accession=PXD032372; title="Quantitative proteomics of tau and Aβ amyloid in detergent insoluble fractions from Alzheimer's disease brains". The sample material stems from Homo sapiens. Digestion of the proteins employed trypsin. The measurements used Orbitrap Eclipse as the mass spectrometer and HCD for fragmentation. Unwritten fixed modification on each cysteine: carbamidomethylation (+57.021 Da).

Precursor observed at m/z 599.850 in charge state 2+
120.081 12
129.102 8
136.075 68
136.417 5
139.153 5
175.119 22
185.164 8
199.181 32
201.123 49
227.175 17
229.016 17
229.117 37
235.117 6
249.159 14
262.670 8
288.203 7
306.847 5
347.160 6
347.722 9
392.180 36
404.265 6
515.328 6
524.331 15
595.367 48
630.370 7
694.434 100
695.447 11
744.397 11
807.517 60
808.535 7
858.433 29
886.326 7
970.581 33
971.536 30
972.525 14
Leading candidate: DLYIVAHVIR (prob. 99%)
Chemical formula: C56H91N15O14 | Monoisotopic mass: 1197.6870 Da | Intensity explained: 65% | Cleavages seen: 7 of 9 | Species: Homo sapiens | Order not shown by the fragments: D1-L2, H7-V8
Peak identities:
ion	m/z
immonium Y	136.075
y1	175.119
a2	201.123
b2	229.117
y2	288.203
y6^2+	347.722
b3	392.180
y7^2+	404.265
y4	524.331
y5	595.367
y6	694.434
y7	807.517
y8	970.581